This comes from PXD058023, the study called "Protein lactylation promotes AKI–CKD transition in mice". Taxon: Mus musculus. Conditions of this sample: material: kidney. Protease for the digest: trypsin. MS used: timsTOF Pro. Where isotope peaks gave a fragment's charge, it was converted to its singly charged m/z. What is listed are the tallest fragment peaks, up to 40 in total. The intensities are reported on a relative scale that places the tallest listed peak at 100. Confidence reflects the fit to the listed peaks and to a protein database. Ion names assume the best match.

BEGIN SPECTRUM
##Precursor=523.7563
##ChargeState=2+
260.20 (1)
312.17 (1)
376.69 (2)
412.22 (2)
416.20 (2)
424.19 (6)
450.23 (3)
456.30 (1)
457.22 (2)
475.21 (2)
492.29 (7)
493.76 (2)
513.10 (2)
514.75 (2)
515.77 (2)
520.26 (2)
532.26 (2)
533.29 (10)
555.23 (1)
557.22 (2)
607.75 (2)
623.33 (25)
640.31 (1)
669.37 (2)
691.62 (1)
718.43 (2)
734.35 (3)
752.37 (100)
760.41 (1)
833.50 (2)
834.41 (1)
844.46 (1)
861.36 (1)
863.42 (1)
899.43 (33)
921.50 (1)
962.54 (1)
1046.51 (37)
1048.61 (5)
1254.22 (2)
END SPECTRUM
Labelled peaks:
y(3)+: 492.29
y(4)+: 623.33
y(4)++: 312.17
y(5)+: 752.37
y(5)++: 376.69
y(6)+: 899.43
y(6)++: 450.23
b(3)+: 424.19
b(4)+: 555.23
y(5)-H2O+: 734.35
prec-H2O++: 514.75
prec+: 1046.51
ID: FFEMK[hydroxyisobutyryl]MK - 0.55; FFEMKMK[hydroxyisobutyryl] - 0.30; another sequence or form - 0.15
Localization is not certain.
From protein: Mitochondrial import inner membrane translocase subunit TIM44 (Timm44, O35857)
Residues: 258-264
Taxon: Mus musculus
Precursor neutral mass: 1045.498 Da